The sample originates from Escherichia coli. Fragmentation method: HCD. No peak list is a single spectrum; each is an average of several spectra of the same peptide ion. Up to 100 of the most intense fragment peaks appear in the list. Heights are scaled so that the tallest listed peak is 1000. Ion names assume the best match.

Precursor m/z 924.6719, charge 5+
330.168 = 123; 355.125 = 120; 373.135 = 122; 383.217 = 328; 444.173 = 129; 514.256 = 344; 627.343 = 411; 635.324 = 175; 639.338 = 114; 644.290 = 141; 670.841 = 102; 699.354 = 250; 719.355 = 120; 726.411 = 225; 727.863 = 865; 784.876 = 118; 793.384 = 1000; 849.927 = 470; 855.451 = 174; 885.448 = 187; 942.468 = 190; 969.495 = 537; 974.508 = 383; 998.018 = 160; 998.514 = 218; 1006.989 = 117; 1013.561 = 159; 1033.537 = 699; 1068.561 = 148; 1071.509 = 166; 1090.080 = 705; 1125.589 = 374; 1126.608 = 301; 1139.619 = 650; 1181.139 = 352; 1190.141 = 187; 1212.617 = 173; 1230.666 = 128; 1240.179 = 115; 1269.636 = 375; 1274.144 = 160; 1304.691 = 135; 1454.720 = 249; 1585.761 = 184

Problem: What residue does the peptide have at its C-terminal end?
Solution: Arginine (R).

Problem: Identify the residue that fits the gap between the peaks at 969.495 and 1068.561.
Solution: Taking the difference yields 99.066, in agreement with valine (V), residue mass 99.068.

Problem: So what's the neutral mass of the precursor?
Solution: Multiplying (m/z − 1.00728) by 5 gives a neutral mass of 4618.323 Da.

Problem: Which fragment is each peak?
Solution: 383.217 [y3] | 514.256 [y4] | 627.343 [y5] | 726.411 [y6] | 855.451 [y7] | 969.495 [y8] | 1068.561 [y9] | 1125.589 [y10] | 1212.617 [y11] | 1269.636 [y12] | 635.324 [y12(2+)] | 670.841 [y13(2+)] | 699.354 [y14(2+)] | 1454.720 [y15] | 727.863 [y15(2+)] | 1585.761 [y16] | 793.384 [y16(2+)] | 849.927 [y17(2+)] | 885.448 [y18(2+)] | 942.468 [y19(2+)] | 1006.989 [y20(2+)] | 1071.509 [y21(2+)] | 1013.561 [b9] | 998.018 [b18(2+)] | 1033.537 [b19(2+)] | 1090.080 [b20(2+)] | 1139.619 [b21(2+)] | 1190.141 [b22(2+)] | 974.508 [b27(3+)] | 719.355 [y15-NH3(2+)] | 784.876 [y16-NH3(2+)] | 1181.139 [b22-H2O(2+)] | 1230.666 [b23-H2O(2+)] | 330.168 [TVE internal] | 355.125 [EEN-H2O internal] | 373.135 [EEN internal] | 444.173 [EENA internal] | 639.338 [PLDEAL internal] | 998.514 [b18(2+) iso1] | 1126.608 [y10 iso1]

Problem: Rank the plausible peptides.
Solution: FVKPLDEALILEMAASHEALVTVEENAIMGGAGSGVNEVLMAHR
Conf.: very strong
Not ruled out: nothing close

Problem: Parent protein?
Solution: 1-deoxy-D-xylulose-5-phosphate synthase (dxs, P77488), residues 534 to 577.